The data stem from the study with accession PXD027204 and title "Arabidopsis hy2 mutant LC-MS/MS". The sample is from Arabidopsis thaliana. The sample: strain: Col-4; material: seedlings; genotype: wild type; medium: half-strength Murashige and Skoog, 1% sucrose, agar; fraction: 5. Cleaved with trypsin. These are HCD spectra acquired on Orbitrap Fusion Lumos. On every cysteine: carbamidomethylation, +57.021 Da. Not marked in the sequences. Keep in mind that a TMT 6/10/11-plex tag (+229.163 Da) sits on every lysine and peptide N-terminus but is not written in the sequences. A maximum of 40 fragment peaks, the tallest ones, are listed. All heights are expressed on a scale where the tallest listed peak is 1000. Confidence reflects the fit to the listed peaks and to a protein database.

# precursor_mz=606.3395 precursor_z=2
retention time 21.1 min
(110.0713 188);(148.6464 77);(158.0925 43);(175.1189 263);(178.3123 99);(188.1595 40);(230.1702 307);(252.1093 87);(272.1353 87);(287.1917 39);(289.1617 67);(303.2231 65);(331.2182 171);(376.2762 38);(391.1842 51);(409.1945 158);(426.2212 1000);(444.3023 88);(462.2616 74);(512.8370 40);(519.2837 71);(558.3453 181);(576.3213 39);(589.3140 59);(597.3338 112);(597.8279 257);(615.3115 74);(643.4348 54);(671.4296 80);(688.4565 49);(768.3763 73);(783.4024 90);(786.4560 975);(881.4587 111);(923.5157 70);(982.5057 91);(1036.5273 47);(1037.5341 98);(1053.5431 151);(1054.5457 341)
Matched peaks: y(1) +R at 175.1189; y(2) +N at 289.1617; y(3) +H at 426.2212; y(6) +NLD at 768.3763; y(7) +L at 881.4587; b(1) +T at 331.2182; b(2) +L at 444.3023; b(3) +N at 558.3453; b(4) +L at 671.4296; b(5) +D at 786.4560; b(6) +H at 923.5157; b(6)++ at 462.2616; b(7)++ +N at 519.2837; y(1)-NH3 at 158.0925; y(2)-NH3 at 272.1353; y(3)-NH3 at 409.1945; a(1) at 303.2231; a(4) at 643.4348; prec-H2O++ at 597.3338; prec-NH3++ at 597.8279; int HN at 252.1093; immonium H at 110.0713; tag ion at 230.1702
Peptide: TLNLDHNR [99%]
Modifications: only the fixed ones | Elemental formula: C48[13C]4H87N16[15N]O16 | Precursor error: +1.9 ppm | Explained intensity: 76% | Backbone bonds with an ion: 7 of 7